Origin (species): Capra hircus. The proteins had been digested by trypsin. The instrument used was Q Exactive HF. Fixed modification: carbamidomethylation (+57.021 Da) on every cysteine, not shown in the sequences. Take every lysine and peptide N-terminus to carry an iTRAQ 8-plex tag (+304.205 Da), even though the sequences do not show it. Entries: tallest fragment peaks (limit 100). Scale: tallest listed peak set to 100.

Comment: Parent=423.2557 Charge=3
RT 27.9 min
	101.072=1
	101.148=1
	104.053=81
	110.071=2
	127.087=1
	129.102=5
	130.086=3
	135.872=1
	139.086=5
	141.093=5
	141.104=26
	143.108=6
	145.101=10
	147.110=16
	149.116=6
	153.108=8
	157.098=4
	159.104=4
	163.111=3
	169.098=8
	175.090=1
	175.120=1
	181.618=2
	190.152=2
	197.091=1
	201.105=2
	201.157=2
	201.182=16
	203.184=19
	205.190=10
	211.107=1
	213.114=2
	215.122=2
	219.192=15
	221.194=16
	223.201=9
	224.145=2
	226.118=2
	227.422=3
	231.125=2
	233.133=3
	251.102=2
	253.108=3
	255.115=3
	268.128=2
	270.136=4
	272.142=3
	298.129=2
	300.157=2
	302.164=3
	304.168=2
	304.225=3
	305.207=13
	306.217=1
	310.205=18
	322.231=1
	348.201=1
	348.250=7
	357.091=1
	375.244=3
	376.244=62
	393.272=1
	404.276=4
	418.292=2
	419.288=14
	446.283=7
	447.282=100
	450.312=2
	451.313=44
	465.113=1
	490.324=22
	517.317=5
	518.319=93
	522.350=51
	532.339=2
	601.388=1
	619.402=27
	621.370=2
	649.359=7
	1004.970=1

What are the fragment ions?
104.053 imm. M, 305.207 whole tag, 310.205 y(3)^2, 348.250 a(1), 376.244 b(1), 419.288 a(2), 447.282 b(2), 451.313 y(1), 490.324 a(3), 518.319 b(3), 522.350 y(2), 601.388 y(3)-H2O, 619.402 y(3), 649.359 b(4)

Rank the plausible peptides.
#1 AAAMPAK - 98%

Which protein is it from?
Nucleolin (LOC108637892, A0A452G644), residues 89 to 95; number of other genes with the same peptide: 3.

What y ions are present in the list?
y1, y2 and y3.

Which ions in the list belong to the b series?
b1, b2, b3 and b4.

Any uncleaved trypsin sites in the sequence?
There are none.